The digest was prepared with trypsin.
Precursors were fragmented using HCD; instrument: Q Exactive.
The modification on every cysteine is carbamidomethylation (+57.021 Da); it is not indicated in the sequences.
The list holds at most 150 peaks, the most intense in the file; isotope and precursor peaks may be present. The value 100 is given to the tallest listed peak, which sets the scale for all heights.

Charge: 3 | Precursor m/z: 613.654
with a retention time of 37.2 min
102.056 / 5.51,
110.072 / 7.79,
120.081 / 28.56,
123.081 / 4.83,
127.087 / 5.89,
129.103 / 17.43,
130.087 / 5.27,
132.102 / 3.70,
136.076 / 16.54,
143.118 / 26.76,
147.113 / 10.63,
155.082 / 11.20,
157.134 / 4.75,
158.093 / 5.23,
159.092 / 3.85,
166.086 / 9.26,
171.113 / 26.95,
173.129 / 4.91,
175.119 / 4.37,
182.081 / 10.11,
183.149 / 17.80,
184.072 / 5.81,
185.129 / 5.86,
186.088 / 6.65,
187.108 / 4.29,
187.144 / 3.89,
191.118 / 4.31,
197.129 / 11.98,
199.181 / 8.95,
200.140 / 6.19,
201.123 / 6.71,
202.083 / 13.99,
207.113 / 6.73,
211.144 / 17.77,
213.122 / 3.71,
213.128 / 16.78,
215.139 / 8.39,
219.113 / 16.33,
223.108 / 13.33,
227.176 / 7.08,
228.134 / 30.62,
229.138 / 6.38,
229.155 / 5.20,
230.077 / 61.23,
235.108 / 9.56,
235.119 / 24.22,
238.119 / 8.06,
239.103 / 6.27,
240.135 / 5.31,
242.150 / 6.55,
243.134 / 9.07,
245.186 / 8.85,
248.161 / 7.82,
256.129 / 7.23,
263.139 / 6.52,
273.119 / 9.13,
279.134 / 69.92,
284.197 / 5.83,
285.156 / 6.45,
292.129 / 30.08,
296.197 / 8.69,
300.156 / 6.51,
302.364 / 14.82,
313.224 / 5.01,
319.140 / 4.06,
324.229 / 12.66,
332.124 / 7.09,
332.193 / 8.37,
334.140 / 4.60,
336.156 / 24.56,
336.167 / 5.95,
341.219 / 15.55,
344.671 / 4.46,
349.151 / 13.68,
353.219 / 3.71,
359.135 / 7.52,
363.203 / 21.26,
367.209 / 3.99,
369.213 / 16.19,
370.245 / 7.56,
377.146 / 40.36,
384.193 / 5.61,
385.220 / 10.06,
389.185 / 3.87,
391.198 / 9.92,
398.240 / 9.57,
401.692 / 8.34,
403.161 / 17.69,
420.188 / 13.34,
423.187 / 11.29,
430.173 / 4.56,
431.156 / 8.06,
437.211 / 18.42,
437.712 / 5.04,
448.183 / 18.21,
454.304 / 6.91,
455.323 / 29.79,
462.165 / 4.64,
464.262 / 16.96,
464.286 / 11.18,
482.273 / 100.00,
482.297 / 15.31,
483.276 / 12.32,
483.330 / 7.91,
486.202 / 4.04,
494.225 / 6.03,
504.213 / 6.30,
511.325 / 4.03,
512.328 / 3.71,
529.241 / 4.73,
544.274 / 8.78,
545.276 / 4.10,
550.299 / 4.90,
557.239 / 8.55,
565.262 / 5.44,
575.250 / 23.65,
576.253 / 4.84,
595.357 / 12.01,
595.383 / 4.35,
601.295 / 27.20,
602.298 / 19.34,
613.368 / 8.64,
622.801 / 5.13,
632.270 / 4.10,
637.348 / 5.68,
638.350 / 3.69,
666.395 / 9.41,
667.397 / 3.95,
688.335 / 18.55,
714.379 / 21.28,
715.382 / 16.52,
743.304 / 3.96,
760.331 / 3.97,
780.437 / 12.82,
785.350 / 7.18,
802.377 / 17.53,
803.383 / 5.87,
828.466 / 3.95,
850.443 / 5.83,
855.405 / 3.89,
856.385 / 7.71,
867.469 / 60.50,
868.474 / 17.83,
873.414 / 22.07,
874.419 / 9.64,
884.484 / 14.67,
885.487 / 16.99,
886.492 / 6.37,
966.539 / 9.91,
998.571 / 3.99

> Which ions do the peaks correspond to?
y1 +K at 147.113; y2 +T at 248.161; y3 +H at 385.220; y4 +P at 482.273; y5 +I at 595.357; y6 +A at 666.395; y7 +N at 780.437; y8 +S at 867.469; y9 +V at 966.539; b2 +LG at 171.113; b3 +A at 242.150; b4 +M(+15.99) at 389.185; b5 +D at 504.213; b6 +A at 575.250; b7 +I at 688.335; b8 +N at 802.377; b9 +A at 873.414; y1-H2O at 129.103; y1-NH3 at 130.087; y3-H2O at 367.209; y4-H2O at 464.262; y8-NH3 at 850.443; b5-H2O at 486.202; b6-H2O at 557.239; b8-NH3 at 785.350; b9-H2O at 855.405; b9-NH3 at 856.385; a2 at 143.118; internal SNA at 273.119; internal NAV at 285.156; internal DAI at 300.156; internal PHT at 336.167; internal INAV at 398.240; immonium H at 110.072; y4 13C at 483.276; b6 13C at 576.253; y6 13C at 667.397; b8 13C at 803.383; y8 13C at 868.474; b9 13C at 874.419

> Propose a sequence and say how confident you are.
1. LGAM(+15.99)DAINAVSNAIPHTK - 0.99